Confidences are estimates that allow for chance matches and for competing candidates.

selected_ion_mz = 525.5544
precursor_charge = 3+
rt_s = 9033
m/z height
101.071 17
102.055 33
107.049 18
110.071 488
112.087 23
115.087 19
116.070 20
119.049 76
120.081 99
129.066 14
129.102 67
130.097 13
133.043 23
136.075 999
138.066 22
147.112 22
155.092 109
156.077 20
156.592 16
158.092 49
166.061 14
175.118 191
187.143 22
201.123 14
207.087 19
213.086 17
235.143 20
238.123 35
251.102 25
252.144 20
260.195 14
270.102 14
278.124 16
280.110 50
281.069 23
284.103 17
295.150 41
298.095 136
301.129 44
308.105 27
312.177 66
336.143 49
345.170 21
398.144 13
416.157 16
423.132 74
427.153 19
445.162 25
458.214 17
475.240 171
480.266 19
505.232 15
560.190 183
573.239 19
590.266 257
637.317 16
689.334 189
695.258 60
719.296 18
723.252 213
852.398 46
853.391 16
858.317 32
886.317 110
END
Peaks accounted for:
* 175.118 = y1
* 312.177 = y2
* 156.592 = y2 2+
* 475.240 = y3
* 238.123 = y3 2+
* 590.266 = y4
* 689.334 = y5
* 345.170 = y5 2+
* 852.398 = y6
* 719.296 = y10 2+
* 298.095 = b2
* 445.162 = b3
* 560.190 = b4
* 723.252 = b5
* 886.317 = b6
* 158.092 = y1-NH3
* 295.150 = y2-NH3
* 458.214 = y3-NH3
* 573.239 = y4-NH3
* 427.153 = b3-H2O
* 270.102 = a2
* 695.258 = a5
* 858.317 = a6
* 280.110 = internal C[Carbamidomethyl]F-CO
* 301.129 = internal YH
* 308.105 = internal C[Carbamidomethyl]F
* 416.157 = internal DYH
* 423.132 = internal C[Carbamidomethyl]FD
* 110.071 = immonium H
* 112.087 = immonium R-NH3
* 120.081 = immonium F
* 133.043 = immonium C(cam)
* 136.075 = immonium Y
Top hit: HC[Carbamidomethyl]FDYYVDYHR (0.99)
Modified residues: carbamidomethylation on C2
Formula: C72H91N19O20S
Mass error: +0.3 ppm
Intensity explained: 83%
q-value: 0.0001
Source protein: Bm7068 (bma-cox-6b, A0A0H5S5D7)
Location: 91-101
Taxon: Brugia malayi
Observed mass: 1573.641 Da
Order taken from the database: none

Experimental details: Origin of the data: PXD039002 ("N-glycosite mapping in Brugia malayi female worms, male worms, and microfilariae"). The specimen is from Brugia malayi. The sample: material: whole worms; time: adult male; treatment: PNGase F deglycosylation in 18O water; extract: total tryptic peptides (no enrichment). The sample was digested using trypsin. Note that the instrument was Q Exactive.